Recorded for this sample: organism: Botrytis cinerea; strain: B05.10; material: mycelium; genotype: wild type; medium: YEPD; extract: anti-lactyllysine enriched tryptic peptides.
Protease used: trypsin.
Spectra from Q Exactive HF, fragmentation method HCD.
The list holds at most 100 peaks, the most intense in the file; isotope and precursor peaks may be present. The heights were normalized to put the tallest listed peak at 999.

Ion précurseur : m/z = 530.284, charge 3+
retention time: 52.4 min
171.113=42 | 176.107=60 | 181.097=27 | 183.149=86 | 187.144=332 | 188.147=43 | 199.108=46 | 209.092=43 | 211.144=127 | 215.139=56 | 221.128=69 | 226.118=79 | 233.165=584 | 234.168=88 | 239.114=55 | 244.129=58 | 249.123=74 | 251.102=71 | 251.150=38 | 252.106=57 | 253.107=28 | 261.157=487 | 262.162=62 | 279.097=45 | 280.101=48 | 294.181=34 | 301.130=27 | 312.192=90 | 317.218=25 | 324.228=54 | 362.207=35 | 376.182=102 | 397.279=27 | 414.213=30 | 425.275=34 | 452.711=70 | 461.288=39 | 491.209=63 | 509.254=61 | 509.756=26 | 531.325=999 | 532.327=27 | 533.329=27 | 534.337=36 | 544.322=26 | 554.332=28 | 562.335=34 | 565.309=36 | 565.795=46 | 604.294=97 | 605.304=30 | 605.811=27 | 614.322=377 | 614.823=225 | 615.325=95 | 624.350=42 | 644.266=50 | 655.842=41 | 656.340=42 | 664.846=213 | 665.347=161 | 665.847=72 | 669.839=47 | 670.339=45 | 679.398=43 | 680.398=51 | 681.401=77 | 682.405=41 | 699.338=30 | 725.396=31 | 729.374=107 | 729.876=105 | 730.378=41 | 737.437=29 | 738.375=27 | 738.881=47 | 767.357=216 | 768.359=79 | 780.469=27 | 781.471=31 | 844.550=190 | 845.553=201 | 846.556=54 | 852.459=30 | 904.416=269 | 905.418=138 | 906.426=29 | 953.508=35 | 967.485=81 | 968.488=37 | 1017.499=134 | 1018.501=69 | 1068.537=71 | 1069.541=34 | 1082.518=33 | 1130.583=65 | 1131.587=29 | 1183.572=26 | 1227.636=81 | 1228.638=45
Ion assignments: [(376.182, "y3 +DNK"), (491.209, "y4 +D"), (604.294, "y5 +L"), (767.357, "y6 +Y"), (904.416, "y7 +H"), (452.711, "y7(2+)"), (1017.499, "y8 +L"), (509.254, "y8(2+)"), (1130.583, "y9 +L"), (565.795, "y9(2+)"), (1227.636, "y10 +P"), (614.322, "y10(2+)"), (738.375, "y12(2+) +FT"), (261.157, "b2 +IF"), (362.207, "b3 +T"), (664.846, "b11(2+)"), (244.129, "y2-17"), (729.374, "y12-18(2+)"), (554.332, "b5-18"), (655.842, "b11-18(2+)"), (233.165, "a2"), (171.113, "internal-TP-28"), (181.097, "internal-TP-18"), (183.149, "internal-PL-28"), (199.108, "internal-TP"), (211.144, "internal-PL"), (221.128, "internal-FT-28"), (249.123, "internal-FT"), (251.150, "internal-LH"), (294.181, "internal-TPL-18"), (301.130, "internal-HY"), (312.192, "internal-TPL"), (324.228, "internal-PLL"), (414.213, "internal-LHY"), (425.275, "internal-TPLL"), (461.288, "internal-PLLH"), (624.350, "internal-PLLHY"), (737.437, "internal-PLLHYL"), (234.168, "a2+i"), (262.162, "b2+i"), (509.756, "y8(2+)+i"), (614.823, "y10(2+)+i"), (615.325, "y10(2+)+2i"), (656.340, "b11-18(2+)+i"), (665.347, "b11(2+)+i"), (665.847, "b11(2+)+2i"), (729.876, "y12-18(2+)+i"), (730.378, "y12-18(2+)+2i"), (738.881, "y12(2+)+i"), (768.359, "y6+i"), (905.418, "y7+i"), (906.426, "y7+2i"), (1018.501, "y8+i"), (1131.587, "y9+i"), (1228.638, "y10+i")]
Sequence: IFTPLLHYLDDNK [99%]
PTMs: none | Formula: C75H113N17O21 | Bond coverage: 11 of 12 | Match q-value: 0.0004